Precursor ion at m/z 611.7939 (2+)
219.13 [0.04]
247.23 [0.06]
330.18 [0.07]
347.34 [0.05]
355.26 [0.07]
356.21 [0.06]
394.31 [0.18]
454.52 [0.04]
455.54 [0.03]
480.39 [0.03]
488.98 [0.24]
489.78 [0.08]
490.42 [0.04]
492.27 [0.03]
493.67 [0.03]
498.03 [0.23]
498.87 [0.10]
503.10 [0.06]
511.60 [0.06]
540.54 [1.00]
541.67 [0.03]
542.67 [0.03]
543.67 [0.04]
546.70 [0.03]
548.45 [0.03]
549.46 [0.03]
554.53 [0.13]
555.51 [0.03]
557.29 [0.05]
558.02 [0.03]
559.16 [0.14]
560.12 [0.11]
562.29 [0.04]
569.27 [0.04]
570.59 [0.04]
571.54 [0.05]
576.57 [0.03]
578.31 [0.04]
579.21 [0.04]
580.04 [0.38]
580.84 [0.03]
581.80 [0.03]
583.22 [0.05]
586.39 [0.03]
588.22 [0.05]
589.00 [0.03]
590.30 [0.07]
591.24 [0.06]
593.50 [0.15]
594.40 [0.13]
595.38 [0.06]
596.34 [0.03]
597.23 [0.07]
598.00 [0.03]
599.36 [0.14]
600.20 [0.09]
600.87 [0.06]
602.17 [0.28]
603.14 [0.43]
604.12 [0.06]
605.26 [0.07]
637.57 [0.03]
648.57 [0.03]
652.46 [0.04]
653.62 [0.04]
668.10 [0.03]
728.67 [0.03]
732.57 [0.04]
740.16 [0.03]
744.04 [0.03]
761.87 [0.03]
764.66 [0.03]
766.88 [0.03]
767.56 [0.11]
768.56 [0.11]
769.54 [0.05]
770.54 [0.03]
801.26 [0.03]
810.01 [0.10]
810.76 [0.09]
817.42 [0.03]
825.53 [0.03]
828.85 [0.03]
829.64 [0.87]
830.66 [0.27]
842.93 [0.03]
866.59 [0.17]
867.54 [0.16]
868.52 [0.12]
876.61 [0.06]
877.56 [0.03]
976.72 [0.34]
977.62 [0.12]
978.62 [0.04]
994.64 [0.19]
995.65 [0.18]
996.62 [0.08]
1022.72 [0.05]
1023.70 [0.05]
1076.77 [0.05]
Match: M[Oxidation]VM[Oxidation]PGDNVSLK
How sure: 0.95
Mass error: -0.1 ppm
Bonds covered: 5 of 10
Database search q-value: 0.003
Protein match: Elongation factor Tu (SELMODRAFT_153081, D8S6G0)
Protein positions: 352-362
Observed mass: 1221.573 Da
Residues whose order the peaks leave open: M1-V2, D6-V8, S9-K11
Fragment assignments: 247.23 = b2; 347.34 = y3; 394.31 = b3; 488.98 = y9^2; 548.45 = b5; 603.14 = prec-H2O^2; 732.57 = y7; 829.64 = y8; 830.66 = y8 13C; 876.61 = b8; 877.56 = b8 13C; 976.72 = y9; 977.62 = y9 13C

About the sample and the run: Organism of origin: Selaginella moellendorffii. Sample details: run type: fraction series; material: green tissue; extract: native protein extract, size exclusion chromatography; fraction: SEC fraction 26. Cleaved with trypsin. Instrument | Orbitrap Fusion Lumos. The fragment scans are low resolution (about ±0.5 m/z).